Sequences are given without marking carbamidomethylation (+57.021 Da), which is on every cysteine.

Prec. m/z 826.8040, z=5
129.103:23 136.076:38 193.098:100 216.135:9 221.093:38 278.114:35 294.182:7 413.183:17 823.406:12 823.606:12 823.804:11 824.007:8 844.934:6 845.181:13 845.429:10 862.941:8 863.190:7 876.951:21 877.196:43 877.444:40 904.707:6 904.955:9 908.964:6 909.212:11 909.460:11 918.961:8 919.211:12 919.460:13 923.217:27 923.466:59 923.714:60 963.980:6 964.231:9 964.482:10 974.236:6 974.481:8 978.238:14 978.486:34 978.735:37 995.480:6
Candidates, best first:
1. GYGYGQGAGTLSTDKGESLGIKHEEAPGHRPTTNPNASKF, probability 60%
2. none of these, probability 40%
Explained peaks: 193.098 (a2); 136.076 (Imm-Y); 221.093 (b2); 278.114 (b3); 823.406 (precursor-NH3^5); 823.606 (precursor-NH3^5 M+1); 823.804 (precursor-NH3^5 M+2); 824.007 (precursor-NH3^5 M+3); 294.182 (y2); 995.480 (y18++)

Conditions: Source species: Homo sapiens. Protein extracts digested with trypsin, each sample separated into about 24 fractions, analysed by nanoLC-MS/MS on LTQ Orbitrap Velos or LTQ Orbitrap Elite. Fragmentation was done with HCD.